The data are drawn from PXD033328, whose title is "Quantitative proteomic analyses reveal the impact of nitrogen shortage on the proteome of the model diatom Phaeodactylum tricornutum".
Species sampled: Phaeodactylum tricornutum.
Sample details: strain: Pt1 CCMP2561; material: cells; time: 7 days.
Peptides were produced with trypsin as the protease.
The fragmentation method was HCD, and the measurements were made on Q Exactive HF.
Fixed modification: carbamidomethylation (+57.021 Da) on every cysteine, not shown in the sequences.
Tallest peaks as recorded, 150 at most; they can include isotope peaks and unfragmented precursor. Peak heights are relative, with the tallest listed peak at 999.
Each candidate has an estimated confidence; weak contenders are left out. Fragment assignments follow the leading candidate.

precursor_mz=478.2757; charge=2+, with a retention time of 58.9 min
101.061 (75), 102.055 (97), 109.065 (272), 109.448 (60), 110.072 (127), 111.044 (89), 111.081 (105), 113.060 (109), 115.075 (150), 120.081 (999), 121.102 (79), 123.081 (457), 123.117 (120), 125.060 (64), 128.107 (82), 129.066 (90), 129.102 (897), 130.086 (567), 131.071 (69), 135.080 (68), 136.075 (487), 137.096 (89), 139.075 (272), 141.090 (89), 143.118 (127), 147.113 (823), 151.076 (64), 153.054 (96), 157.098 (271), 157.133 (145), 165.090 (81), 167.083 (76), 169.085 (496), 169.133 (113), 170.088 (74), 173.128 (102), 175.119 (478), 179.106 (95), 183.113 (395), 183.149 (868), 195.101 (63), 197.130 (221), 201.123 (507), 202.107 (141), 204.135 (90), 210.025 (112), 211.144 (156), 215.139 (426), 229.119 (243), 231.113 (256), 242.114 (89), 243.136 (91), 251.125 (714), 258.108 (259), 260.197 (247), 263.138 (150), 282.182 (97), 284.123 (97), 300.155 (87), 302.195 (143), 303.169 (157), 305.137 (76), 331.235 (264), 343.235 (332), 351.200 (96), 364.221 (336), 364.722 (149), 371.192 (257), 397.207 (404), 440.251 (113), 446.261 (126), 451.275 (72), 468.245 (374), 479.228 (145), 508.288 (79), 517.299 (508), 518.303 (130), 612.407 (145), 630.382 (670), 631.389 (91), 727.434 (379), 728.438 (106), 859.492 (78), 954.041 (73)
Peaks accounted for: y1 = 147.113, y2 = 260.197, y3 = 331.235, y4 = 446.261, y5 = 517.299, y6 = 630.382, y7 = 727.434, y7++ = 364.221, b2 = 229.119, y1-H2O = 129.102, y1-NH3 = 130.086, a2 = 201.123, ADA internal = 258.108, PLA internal = 282.182, LAD internal = 300.155, LADA internal = 371.192, DPLA internal = 397.207, PLADA internal = 468.245, y7++ isotope = 364.722, y5 isotope = 518.303, y6 isotope = 631.389, y7 isotope = 728.438
Assignment: LDPLADALK, 99%
Mods: none | Mass error: -1.8 ppm | Explained intensity: 39% | Cleavages seen: 7 of 8 | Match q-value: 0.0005 | Protein's organism: Phaeodactylum tricornutum